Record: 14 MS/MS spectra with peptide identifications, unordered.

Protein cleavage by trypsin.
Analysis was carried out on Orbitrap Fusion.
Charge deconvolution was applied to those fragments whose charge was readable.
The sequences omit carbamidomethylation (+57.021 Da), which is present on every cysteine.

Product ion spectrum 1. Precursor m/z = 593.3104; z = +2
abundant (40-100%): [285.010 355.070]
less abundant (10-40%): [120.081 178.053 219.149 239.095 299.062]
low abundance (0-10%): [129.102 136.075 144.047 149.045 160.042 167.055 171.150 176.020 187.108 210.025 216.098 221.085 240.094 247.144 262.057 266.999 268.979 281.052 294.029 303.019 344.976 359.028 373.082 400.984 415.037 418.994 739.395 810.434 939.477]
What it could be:
1) FVEAYNTLTK (confidence 0.90)
Modifications: none; Chemical formula: C55H84N12O17; Calculated mass: 1184.6077 Da; Error: -1.3 ppm; Measured neutral mass: 1184.606 Da
Ions assigned: Imm-F at 120.081 | y1-H2O at 129.102 | Imm-Y at 136.075 | a2 at 219.149 | b2 at 247.144 | y6 at 739.395 | y7 at 810.434 | y8 at 939.477

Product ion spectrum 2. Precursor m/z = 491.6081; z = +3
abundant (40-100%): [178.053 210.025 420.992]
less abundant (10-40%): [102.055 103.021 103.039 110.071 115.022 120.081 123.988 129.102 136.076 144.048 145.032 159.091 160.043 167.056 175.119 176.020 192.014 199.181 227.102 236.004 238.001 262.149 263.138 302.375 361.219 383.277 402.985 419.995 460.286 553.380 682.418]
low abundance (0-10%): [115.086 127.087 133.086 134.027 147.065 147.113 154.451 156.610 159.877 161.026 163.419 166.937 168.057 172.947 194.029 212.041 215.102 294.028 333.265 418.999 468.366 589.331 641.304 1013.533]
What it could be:
1) RLILGESDEVVSR (confidence 0.99)
Modifications: none; Chemical formula: C62H109N19O22; Calculated mass: 1471.7995 Da; Error: +2.0 ppm; Measured neutral mass: 1471.802 Da
Ions assigned: Imm-E at 102.055 | b2-NH3(2+) at 127.087 | y1 at 175.119 | y2 at 262.149 | y3 at 361.219 | b3 at 383.277 | y4 at 460.286 | b5 at 553.380 | y5 at 589.331 | b6 at 682.418 | b9 at 1013.533

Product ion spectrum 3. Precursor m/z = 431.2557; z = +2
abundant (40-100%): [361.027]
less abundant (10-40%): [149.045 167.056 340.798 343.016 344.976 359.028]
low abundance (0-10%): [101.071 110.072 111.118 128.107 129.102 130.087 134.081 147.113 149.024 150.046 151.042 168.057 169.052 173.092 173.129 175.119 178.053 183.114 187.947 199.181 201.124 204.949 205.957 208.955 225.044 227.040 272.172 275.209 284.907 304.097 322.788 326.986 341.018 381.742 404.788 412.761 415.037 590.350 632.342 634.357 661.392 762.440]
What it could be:
1) VTASEVKK (confidence 0.90)
Modifications: none; Chemical formula: C37H68N10O13; Calculated mass: 860.4967 Da; Error: +0.1 ppm; Measured neutral mass: 860.497 Da
Ions assigned: y1-H2O at 129.102 | y1-NH3 at 130.087 | y1 at 147.113 | a2 at 173.129 | b2-H2O at 183.114 | b2 at 201.124 | y2 at 275.209 | y5 at 590.350 | y6 at 661.392 | y7 at 762.440

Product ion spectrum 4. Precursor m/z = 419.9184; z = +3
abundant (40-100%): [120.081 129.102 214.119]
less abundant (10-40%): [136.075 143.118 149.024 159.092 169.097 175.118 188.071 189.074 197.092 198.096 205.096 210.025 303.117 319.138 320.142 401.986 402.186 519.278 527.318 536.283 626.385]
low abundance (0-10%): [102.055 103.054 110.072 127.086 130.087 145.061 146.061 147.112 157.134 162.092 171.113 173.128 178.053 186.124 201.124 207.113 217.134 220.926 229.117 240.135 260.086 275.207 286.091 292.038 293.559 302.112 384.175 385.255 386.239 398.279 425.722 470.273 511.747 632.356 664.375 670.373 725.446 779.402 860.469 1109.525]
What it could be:
1) GLKVEVLDEKK (confidence 0.90)
Modifications: none; Chemical formula: C56H100N14O18; Calculated mass: 1256.7340 Da; Error: -0.5 ppm; Measured neutral mass: 1256.733 Da
Ions assigned: Imm-E at 102.055 | y1-H2O at 129.102 | y1-NH3 at 130.087 | a2 at 143.118 | y1 at 147.112 | b2 at 171.113 | y2 at 275.207 | y3-H2O at 386.239 | b4 at 398.279 | y4 at 519.278 | b5 at 527.318 | b6 at 626.385 | y5 at 632.356 | y7 at 860.469

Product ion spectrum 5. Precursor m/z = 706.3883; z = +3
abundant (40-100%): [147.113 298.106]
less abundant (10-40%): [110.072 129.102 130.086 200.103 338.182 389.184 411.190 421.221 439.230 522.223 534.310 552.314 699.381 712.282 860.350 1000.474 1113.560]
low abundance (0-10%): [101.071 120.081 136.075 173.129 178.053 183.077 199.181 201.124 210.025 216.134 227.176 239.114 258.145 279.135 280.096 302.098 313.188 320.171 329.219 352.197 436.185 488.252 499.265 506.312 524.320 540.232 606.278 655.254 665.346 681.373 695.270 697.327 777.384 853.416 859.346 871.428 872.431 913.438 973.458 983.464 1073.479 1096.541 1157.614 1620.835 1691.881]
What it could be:
1) AQLIAGVTQSHLHLLVCEK (confidence 0.90)
Modifications: only the fixed ones; Chemical formula: C93H157N27O27S; Calculated mass: 2116.1463 Da; Error: -1.5 ppm; Measured neutral mass: 2116.143 Da
Ions assigned: Imm-Q at 101.071 | Imm-H at 110.072 | y1-H2O at 129.102 | y1-NH3 at 130.086 | y1 at 147.113 | b2-NH3 at 183.077 | b2 at 200.103 | y2-H2O at 258.145 | b3 at 313.188 | internal-SHL-H2O at 320.171 | internal-SHL at 338.182 | y3 at 436.185 | y14 at 1620.835 | y15 at 1691.881

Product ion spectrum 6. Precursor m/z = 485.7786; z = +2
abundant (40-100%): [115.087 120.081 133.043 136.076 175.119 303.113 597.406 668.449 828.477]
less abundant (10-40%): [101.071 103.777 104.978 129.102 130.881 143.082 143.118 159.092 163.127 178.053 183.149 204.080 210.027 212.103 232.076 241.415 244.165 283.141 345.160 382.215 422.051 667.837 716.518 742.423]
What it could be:
1) AACALPVIR (confidence 0.95)
Modifications: only the fixed ones; Chemical formula: C42H75N13O11S; Calculated mass: 969.5430 Da; Error: -0.3 ppm; Measured neutral mass: 969.543 Da
Ions assigned: a2 at 115.087 | Imm-C(cam) at 133.043 | b2 at 143.082 | y1 at 175.119 | b3 at 303.113 | internal-CAL at 345.160 | y5 at 597.406 | y6 at 668.449 | y7 at 828.477

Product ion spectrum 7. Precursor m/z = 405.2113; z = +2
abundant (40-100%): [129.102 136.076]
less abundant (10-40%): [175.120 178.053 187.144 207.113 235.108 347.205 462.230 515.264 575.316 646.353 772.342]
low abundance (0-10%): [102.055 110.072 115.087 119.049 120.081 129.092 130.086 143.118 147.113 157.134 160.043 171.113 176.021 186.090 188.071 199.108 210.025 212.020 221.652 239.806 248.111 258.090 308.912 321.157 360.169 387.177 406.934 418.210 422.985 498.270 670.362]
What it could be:
1) YAIDATR (confidence 0.95)
Modifications: none; Chemical formula: C35H56N10O12; Calculated mass: 808.4079 Da; Error: +0.2 ppm; Measured neutral mass: 808.408 Da
Ions assigned: Imm-Y at 136.076 | y1 at 175.120 | a2 at 207.113 | b2 at 235.108 | y3 at 347.205 | y4 at 462.230 | y5 at 575.316 | y6 at 646.353

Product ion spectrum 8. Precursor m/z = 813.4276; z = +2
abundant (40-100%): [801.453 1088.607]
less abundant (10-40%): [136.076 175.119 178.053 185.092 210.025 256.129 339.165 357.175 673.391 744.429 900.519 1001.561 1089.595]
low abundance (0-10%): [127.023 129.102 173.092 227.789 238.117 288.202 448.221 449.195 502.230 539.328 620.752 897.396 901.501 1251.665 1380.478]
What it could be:
1) ATTTYSTVGAGSQILR (confidence 0.99)
Modifications: none; Chemical formula: C69H116N20O25; Calculated mass: 1624.8420 Da; Error: -0.9 ppm; Measured neutral mass: 1624.841 Da
Ions assigned: Imm-Y at 136.076 | b2 at 173.092 | y1 at 175.119 | b3-H2O at 256.129 | y2 at 288.202 | b4-H2O at 357.175 | y6 at 673.391 | y7 at 744.429 | y8 at 801.453 | y9 at 900.519 | y10 at 1001.561 | y11 at 1088.607 | y12 at 1251.665

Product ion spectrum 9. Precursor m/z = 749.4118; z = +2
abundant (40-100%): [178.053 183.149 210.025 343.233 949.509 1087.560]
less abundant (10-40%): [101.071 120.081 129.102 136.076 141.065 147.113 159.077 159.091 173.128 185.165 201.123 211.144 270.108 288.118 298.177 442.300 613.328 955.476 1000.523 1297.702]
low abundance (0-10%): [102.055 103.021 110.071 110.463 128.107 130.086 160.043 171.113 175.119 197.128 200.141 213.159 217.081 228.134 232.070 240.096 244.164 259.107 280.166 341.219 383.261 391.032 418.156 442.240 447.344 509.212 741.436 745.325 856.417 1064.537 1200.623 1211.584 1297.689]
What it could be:
1) VTPLSGSDGLEVPVK (confidence 0.99)
Modifications: none; Chemical formula: C66H112N16O23; Calculated mass: 1496.8086 Da; Error: +0.3 ppm; Measured neutral mass: 1496.809 Da
Ions assigned: Imm-E at 102.055 | y1-H2O at 129.102 | y1-NH3 at 130.086 | y1 at 147.113 | a2 at 173.128 | b2 at 201.123 | b3-H2O at 280.166 | b3 at 298.177 | y3 at 343.233 | y4 at 442.300 | y7 at 741.436 | y10 at 1000.523 | y11 at 1087.560 | y12 at 1200.623 | y13 at 1297.702

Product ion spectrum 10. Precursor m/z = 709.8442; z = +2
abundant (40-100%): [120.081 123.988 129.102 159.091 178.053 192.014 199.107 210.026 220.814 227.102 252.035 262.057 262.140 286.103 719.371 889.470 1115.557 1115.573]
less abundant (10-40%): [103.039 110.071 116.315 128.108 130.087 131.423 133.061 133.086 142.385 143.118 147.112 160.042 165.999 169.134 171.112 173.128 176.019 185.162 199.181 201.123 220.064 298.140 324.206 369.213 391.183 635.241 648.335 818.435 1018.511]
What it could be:
1) DSTPEAVACLLDK (confidence 0.99)
Modifications: only the fixed ones; Chemical formula: C59H99N15O23S; Calculated mass: 1417.6759 Da; Error: -1.4 ppm; Measured neutral mass: 1417.674 Da
Ions assigned: y1-H2O at 129.102 | y1-NH3 at 130.087 | y1 at 147.112 | y2 at 262.140 | b3-H2O at 286.103 | internal-PEA at 298.140 | y5 at 648.335 | y6 at 719.371 | y7 at 818.435 | y8 at 889.470 | y9 at 1018.511 | y10 at 1115.573

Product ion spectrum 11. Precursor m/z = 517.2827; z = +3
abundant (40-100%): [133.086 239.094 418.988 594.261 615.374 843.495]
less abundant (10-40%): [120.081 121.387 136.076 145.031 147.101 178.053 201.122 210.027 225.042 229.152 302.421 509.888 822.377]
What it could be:
1) HGGVAGDIDLVELVR (confidence 0.90)
Modifications: none; Chemical formula: C67H112N20O22; Calculated mass: 1548.8260 Da; Error: +0.2 ppm; Measured neutral mass: 1548.826 Da
Ions assigned: b7 at 594.261 | y5 at 615.374 | b9 at 822.377 | y7 at 843.495

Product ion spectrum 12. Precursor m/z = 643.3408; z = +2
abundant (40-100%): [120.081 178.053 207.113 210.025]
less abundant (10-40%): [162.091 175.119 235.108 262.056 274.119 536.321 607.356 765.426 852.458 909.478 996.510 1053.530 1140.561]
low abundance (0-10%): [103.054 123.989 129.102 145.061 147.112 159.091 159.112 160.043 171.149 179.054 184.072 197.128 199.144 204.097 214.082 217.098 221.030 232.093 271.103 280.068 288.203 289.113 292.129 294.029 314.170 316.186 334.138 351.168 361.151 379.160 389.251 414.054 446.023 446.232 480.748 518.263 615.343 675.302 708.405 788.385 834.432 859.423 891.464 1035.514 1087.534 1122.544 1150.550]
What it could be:
1) VVDLALGEQADR (confidence 0.90)
Modifications: none; Chemical formula: C54H92N16O20; Calculated mass: 1284.6674 Da; Error: -0.3 ppm; Measured neutral mass: 1284.667 Da
Ions assigned: a2 at 171.149 | y1 at 175.119 | b2 at 199.144 | b3 at 314.170 | y6 at 675.302 | y7 at 788.385 | y8 at 859.423 | y10 at 1087.534

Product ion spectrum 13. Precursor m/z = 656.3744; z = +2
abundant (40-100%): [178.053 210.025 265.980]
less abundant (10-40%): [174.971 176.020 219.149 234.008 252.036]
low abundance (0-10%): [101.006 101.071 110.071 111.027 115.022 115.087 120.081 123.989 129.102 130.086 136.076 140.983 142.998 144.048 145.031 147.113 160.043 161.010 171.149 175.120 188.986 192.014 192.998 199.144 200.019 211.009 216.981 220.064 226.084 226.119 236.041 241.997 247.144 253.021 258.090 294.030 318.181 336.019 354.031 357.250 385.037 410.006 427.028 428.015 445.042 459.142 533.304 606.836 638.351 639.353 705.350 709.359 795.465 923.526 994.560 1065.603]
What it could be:
1) VFAAQTSHLPLK (confidence 0.90)
Modifications: none; Chemical formula: C61H98N16O16; Calculated mass: 1310.7347 Da; Error: -0.3 ppm; Measured neutral mass: 1310.734 Da
Ions assigned: Imm-Q at 101.071 | Imm-H at 110.071 | Imm-F at 120.081 | y1-H2O at 129.102 | y1-NH3 at 130.086 | y1 at 147.113 | a2 at 219.149 | b2 at 247.144 | b3 at 318.181 | y3 at 357.250 | y10(2+) at 533.304 | y11(2+) at 606.836 | b7 at 705.350 | y7 at 795.465 | y8 at 923.526 | y9 at 994.560 | y10 at 1065.603

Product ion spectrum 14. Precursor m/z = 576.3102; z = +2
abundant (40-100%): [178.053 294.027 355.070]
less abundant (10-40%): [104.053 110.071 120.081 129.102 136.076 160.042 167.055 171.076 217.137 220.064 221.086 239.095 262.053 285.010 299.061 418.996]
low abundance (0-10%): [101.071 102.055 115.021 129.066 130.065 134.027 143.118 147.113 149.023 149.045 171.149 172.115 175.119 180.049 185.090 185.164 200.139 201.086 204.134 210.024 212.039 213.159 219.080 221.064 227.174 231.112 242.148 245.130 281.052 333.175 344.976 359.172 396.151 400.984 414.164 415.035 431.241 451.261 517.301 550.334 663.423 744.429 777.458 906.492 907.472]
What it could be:
1) MLYNLALEGK (confidence 0.90)
Modifications: none; Chemical formula: C52H86N12O15S; Calculated mass: 1150.6056 Da; Error: +0.2 ppm; Measured neutral mass: 1150.606 Da
Ions assigned: Imm-E at 102.055 | Imm-M at 104.053 | y1-H2O at 129.102 | Imm-Y at 136.076 | y1 at 147.113 | y2 at 204.134 | a2 at 217.137 | b2 at 245.130 | y3 at 333.175 | y5 at 517.301 | y7 at 744.429 | y8 at 907.472